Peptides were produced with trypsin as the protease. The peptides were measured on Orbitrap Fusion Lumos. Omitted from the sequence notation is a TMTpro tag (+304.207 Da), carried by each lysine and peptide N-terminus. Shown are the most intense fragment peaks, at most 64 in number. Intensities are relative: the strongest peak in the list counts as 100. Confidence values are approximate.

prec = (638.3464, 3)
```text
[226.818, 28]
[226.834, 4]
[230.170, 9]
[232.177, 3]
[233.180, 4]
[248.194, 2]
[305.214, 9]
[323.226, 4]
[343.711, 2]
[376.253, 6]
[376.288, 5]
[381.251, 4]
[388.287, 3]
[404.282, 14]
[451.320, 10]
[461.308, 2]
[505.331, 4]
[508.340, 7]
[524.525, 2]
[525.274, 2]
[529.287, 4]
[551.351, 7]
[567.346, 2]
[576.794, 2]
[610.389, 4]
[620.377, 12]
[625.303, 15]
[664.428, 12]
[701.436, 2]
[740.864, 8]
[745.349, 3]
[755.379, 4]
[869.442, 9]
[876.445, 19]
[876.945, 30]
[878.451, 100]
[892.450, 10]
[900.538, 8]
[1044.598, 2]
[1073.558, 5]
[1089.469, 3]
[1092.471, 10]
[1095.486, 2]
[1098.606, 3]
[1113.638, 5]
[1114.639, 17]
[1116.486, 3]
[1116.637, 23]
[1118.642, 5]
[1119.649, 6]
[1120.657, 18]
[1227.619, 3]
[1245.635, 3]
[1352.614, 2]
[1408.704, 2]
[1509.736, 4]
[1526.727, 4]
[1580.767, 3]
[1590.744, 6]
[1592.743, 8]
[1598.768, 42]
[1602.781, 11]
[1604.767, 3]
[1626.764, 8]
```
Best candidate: VTYTAGGSADGVGK + a sodium ion in place of a proton (+21.982 Da) (site open) (0.40); else none of these (0.60)
Fragment ions: 305.214 (intact tag), 376.288 (a1), 404.282 (b1), 451.320 (y1), 505.331 (b2), 508.340 (y2), 664.428 (y4), 755.379 (y13^2), 1073.558 (y9), 1227.619 (y11-18), 1245.635 (y11), 1408.704 (y12), 1509.736 (y13)